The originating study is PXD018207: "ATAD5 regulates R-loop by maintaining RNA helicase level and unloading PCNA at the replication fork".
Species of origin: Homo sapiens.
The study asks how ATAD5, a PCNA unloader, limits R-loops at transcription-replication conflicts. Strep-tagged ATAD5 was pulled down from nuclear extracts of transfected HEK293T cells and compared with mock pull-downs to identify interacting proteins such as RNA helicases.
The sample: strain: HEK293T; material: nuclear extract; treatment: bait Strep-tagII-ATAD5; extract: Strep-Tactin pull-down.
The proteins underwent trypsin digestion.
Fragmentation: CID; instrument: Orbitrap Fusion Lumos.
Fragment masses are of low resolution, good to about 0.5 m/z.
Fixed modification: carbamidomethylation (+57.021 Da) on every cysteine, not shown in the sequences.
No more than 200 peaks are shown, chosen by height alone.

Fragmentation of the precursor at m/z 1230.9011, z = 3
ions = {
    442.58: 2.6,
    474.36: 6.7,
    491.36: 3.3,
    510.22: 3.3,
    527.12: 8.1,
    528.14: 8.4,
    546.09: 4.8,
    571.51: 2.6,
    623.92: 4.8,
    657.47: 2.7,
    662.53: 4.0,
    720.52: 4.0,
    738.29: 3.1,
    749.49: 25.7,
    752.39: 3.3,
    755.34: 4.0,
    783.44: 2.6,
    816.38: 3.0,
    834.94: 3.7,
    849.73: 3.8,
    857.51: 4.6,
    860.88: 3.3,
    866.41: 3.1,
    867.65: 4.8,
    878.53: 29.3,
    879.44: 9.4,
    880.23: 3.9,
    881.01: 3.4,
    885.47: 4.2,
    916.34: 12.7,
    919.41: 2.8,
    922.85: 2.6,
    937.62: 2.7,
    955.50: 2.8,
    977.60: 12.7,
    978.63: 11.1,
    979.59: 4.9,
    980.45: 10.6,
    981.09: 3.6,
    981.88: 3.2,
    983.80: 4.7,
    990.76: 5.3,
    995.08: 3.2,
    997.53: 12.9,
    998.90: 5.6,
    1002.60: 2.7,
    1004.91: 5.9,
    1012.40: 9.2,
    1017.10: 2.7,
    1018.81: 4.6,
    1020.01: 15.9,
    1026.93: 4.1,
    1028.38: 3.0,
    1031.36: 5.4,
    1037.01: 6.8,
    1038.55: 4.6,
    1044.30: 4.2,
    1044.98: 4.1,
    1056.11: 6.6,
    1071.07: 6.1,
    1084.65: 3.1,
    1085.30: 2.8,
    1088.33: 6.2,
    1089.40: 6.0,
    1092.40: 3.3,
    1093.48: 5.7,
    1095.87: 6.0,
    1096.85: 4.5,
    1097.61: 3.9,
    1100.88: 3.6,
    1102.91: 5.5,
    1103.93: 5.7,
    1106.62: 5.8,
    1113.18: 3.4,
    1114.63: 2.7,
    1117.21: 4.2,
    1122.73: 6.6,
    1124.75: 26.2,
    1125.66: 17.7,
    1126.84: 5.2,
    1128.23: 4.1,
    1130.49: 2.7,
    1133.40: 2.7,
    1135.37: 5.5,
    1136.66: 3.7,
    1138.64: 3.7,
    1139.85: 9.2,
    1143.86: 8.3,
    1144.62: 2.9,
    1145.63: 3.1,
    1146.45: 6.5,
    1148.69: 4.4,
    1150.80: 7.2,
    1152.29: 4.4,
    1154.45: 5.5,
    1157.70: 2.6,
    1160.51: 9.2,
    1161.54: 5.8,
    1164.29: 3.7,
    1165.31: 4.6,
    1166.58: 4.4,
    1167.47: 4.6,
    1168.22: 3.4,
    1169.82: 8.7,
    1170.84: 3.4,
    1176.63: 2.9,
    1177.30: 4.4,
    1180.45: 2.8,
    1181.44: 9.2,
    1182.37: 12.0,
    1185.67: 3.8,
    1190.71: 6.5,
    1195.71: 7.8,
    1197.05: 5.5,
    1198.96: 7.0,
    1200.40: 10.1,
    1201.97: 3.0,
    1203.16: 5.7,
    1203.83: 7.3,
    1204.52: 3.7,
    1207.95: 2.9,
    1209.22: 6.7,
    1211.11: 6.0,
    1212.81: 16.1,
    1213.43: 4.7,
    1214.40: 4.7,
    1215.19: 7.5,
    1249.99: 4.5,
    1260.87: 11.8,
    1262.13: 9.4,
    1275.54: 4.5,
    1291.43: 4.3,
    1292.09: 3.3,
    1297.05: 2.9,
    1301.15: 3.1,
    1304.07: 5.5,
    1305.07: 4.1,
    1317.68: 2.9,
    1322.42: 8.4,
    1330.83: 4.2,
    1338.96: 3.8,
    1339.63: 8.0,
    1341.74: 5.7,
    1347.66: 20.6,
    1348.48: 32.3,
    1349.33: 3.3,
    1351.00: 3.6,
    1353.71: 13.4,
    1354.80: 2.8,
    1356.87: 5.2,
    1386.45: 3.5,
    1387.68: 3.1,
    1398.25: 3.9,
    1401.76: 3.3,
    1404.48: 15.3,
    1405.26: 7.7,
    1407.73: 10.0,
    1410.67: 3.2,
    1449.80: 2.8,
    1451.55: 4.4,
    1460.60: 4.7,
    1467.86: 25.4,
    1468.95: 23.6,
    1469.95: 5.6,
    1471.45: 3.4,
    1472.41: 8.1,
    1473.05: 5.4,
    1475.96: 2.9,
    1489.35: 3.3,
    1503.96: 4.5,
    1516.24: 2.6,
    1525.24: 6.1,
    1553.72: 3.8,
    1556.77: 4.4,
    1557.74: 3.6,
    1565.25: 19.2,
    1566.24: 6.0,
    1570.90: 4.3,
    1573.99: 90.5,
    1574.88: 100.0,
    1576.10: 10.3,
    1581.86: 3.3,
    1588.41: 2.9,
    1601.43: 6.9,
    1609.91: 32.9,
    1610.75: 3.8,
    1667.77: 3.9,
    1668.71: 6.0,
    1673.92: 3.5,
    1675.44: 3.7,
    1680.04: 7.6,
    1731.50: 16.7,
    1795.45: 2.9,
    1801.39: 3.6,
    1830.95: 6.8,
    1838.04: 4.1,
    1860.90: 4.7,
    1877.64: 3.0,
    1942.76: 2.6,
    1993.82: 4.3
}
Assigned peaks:
  662.53 y6
  749.49 y7 +S
  878.53 y8 +E
  977.60 y9 +V
  1124.75 y10 +F
  1353.71 y12 +ND
  1467.86 y13 +N
  1830.95 y16 +YSL
  916.34 y16++
  1260.87 y22++
  1347.66 y24++ +SS
  1404.48 y25++ +I
  1573.99 y28++ +PIE
  755.34 b7
  997.53 b9 +EI
  1084.65 b10 +S
  1401.76 b13 +SDD
  1860.90 b17
  1012.40 b18++ +Y
  1169.82 b21++ +SLN
  1449.80 y13-H2O
  980.45 b9-NH3
  1160.51 b21-H2O++
  1348.48 b24-H2O++
  879.44 y8 13C
  1125.66 y10 13C
  1354.80 y12 13C
Candidate peptides:
1) TENEAPIEISSDDSKEDYSLNNDFVESSTSVLR - 99%
Molecular formula: C154H240N40O65; Precursor error: +3.0 ppm; Intensity explained: 30%; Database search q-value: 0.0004; Source protein: ATPase family AAA domain-containing protein 5 (ATAD5, Q96QE3); Residues: 128-160